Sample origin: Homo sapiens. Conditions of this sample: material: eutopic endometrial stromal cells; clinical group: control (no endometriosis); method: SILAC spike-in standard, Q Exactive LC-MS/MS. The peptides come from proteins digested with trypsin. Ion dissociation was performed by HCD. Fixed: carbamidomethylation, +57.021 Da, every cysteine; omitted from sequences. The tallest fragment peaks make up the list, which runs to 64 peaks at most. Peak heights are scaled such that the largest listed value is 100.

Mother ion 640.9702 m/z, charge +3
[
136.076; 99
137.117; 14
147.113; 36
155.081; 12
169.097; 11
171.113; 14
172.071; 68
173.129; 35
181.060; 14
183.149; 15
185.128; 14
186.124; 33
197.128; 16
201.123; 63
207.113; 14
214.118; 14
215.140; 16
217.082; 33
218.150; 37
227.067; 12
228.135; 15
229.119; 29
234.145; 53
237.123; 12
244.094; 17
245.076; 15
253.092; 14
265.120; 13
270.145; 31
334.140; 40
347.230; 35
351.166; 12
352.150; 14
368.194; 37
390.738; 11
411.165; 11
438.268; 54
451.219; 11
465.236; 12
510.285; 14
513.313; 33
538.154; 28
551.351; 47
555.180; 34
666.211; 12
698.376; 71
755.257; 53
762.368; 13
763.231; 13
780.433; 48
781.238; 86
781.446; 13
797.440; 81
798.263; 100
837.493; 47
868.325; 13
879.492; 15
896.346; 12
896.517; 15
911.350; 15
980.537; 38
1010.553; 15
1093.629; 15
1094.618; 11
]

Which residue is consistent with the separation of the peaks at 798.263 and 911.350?
The residue mass of leucine or isoleucine (L/I) is 113.084, which matches the gap of 113.087.

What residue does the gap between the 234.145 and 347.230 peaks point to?
gap=113.085; residue=leucine or isoleucine (L/I); residue mass=113.084

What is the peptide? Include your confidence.
(+43.01)-HDSGDQDINVVSTYISK
Assignment confidence: 0.99

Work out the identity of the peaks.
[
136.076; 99 imm Y
137.117; 14 ?
147.113; 36 y1
155.081; 12 ?
169.097; 11 ?
171.113; 14 ?
172.071; 68 ?
173.129; 35 ?
181.060; 14 ?
183.149; 15 ?
185.128; 14 ?
186.124; 33 ?
197.128; 16 ?
201.123; 63 ?
207.113; 14 ?
214.118; 14 ?
215.140; 16 ?
217.082; 33 ?
218.150; 37 ?
227.067; 12 ?
228.135; 15 ?
229.119; 29 ?
234.145; 53 y2
237.123; 12 ?
244.094; 17 ?
245.076; 15 ?
253.092; 14 ?
265.120; 13 ?
270.145; 31 ?
334.140; 40 int. STY-H2O
347.230; 35 y3
351.166; 12 ?
352.150; 14 int. STY
368.194; 37 ?
390.738; 11 ?
411.165; 11 ?
438.268; 54 ?
451.219; 11 int. VSTY
465.236; 12 int. STYI
510.285; 14 ?
513.313; 33 ?
538.154; 28 ?
551.351; 47 ?
555.180; 34 b5
666.211; 12 b6-NH3
698.376; 71 y6
755.257; 53 ?
762.368; 13 ?
763.231; 13 ?
780.433; 48 ?
781.238; 86 b7-NH3
781.446; 13 ?
797.440; 81 y7
798.263; 100 b7
837.493; 47 ?
868.325; 13 ?
879.492; 15 ?
896.346; 12 ?
896.517; 15 y8
911.350; 15 b8
980.537; 38 ?
1010.553; 15 y9
1093.629; 15 ?
1094.618; 11 ?
]